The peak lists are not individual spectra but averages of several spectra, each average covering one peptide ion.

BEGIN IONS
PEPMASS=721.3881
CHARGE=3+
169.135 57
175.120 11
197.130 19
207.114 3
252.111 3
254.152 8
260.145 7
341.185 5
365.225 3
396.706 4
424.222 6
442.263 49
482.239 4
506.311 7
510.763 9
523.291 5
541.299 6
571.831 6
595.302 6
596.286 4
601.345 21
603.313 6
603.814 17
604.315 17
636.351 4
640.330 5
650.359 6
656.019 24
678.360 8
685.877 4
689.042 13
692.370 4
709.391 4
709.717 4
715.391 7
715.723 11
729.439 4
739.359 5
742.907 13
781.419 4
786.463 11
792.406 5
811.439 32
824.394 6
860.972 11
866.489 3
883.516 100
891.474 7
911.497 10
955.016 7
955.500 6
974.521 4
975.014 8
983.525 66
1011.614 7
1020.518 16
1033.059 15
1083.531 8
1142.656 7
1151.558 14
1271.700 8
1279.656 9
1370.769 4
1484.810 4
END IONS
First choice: PVGSTVHNVEMKPGKGGQLAR (confident)
Modifications: none
Calculated mass: 2161.1426 Da
Share of listed intensity explained: 87%
Backbone bonds with an ion: 16 of 20
Source protein: Large ribosomal subunit protein uL2 (rplB, P60422)
Protein positions: 136-156
Organism: Escherichia coli
Residues whose order the peaks leave open: G16-A20
Fragment annotation:
169.135 a2
175.120 y1
197.130 b2
252.111 int. HN
254.152 b3
260.145 int. MK
341.185 b4
365.225 y7^2
396.706 b8^2
424.222 b5-H2O
442.263 y9^2
506.311 y10^2
510.763 b10^2
523.291 b6-H2O
541.299 b6
571.831 y11^2
601.345 y6
636.351 y12^2
640.330 b12^2
650.359 a7
656.019 y19^3
678.360 b7
689.042 y20^3
715.391 parent-H2O^3
715.723 parent-NH3^3
729.439 y7
742.907 y14^2
781.419 b15^2
786.463 y8
792.406 b8
811.439 y15^2
860.972 y16^2
866.489 y9-NH3
883.516 y9
891.474 b9
911.497 y17^2
955.016 y18^2
974.521 y19-H2O^2
975.014 y19-NH3^2
983.525 y19^2
1011.614 y10
1020.518 b10
1033.059 y20^2
1142.656 y11
1151.558 b11
1271.700 y12
1279.656 b12
1370.769 y13
1484.810 y14

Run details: Sample species: Escherichia coli. The technique used to fragment the peptides was HCD.